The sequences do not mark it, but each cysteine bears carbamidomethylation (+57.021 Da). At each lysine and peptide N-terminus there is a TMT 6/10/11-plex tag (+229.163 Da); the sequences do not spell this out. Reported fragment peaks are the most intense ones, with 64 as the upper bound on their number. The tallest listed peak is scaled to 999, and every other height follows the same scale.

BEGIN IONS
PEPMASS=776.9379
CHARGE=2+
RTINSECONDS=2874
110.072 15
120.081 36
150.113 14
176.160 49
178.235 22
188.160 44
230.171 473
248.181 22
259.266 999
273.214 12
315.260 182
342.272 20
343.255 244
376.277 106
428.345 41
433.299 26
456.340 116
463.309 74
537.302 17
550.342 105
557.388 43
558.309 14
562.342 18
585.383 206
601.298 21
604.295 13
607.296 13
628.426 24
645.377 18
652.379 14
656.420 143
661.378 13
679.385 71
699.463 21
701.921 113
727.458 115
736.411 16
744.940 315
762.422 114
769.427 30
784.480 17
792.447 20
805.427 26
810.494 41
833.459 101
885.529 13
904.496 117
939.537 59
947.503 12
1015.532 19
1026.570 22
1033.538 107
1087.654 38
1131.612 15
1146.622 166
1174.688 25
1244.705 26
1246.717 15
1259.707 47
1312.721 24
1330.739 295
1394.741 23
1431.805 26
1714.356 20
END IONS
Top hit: IIEAAM[Oxidation]ESSK (prob. 0.99)
Modified residues: oxidation on M6; Chemical formula: C61[13C]8H119N13[15N]2O22S; Calculated mass: 1551.8584 Da; Mass error: +1.8 ppm; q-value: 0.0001; Protein: scyllo-inositol 2-dehydrogenase (NADP(+)) IolW (iolW, O32223); Protein's organism: Bacillus subtilis; Neutral mass: 1551.861 Da; Residues the ladder does not order: none
Assignments:
230.171  whole tag
315.260  a1
343.255  b1
376.277  y1
428.345  a2
456.340  b2
463.309  y2
550.342  y3
557.388  a3
585.383  b3
628.426  a4
656.420  b4
661.378  y4-H2O
679.385  y4
699.463  a5
727.458  b5
744.940  precursor-CH4SO^2+
762.422  y5-CH4SO
810.494  b6-CH4SO
833.459  y6-CH4SO
904.496  y7-CH4SO
939.537  b7-CH4SO
1026.570  b8-CH4SO
1033.538  y8-CH4SO
1146.622  y9-CH4SO

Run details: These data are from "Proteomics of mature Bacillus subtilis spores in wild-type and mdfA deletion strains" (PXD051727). Organism: Bacillus subtilis PY79. Sample conditions: strain: PY79; material: mature spores; extract: high pH reversed-phase peptide fraction; fraction: 3. Protein digestion was performed with trypsin. Analysis was carried out on Orbitrap Fusion.